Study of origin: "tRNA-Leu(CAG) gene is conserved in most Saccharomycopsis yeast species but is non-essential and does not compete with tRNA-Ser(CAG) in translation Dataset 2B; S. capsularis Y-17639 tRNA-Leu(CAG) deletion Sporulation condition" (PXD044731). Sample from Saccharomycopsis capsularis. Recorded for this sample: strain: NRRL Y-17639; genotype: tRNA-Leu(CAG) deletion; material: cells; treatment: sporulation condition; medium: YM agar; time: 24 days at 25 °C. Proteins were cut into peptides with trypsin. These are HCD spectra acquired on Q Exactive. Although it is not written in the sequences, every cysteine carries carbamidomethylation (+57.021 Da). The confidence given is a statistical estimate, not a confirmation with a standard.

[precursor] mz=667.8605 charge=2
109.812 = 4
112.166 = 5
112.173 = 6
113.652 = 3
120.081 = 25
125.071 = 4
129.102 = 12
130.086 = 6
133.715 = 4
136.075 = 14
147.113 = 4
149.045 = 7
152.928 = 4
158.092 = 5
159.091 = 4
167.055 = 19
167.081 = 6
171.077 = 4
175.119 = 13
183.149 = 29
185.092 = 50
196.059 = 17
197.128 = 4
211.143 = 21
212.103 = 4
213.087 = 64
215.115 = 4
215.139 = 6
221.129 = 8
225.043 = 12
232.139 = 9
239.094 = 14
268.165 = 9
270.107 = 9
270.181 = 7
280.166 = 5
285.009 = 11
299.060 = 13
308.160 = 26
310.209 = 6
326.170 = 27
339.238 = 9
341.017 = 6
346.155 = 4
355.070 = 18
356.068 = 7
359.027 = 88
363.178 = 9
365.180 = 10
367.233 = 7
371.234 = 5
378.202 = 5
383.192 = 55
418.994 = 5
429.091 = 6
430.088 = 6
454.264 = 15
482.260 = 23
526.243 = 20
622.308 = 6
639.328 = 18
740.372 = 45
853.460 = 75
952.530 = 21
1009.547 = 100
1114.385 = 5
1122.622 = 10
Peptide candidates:
1) DPIGVITLYMGR - high, 99%
Elemental formula: C60H99N15O17S | Calculated monoisotopic mass: 1333.7064 Da | Intensity explained: 66% | Cleavages seen: 10 of 11 | Protein: asparagine synthase (glutamine-hydrolyzing) (DASC09_063260, A0AAV5QWQ5) | Location: 137-148 | Neutral mass: 1333.706 Da
Fragment assignments: 136.075 imm(Y), 158.092 y1-NH3, 175.119 y1, 183.149 internal-PI-CO, 185.092 a2, 197.128 internal-IT-H2O, 211.143 internal-PI, 213.087 b2, 215.115 y2-NH3, 215.139 internal-IT, 232.139 y2, 268.165 internal-PIG, 270.181 internal-IGV, 308.160 b3-H2O, 326.170 b3, 346.155 y3-NH3, 363.178 y3, 365.180 b4-H2O, 367.233 internal-PIGV, 378.202 internal-TLY, 383.192 b4, 454.264 a5, 482.260 b5, 526.243 y4, 622.308 y5-NH3, 639.328 y5, 740.372 y6, 853.460 y7, 952.530 y8, 1009.547 y9, 1122.622 y10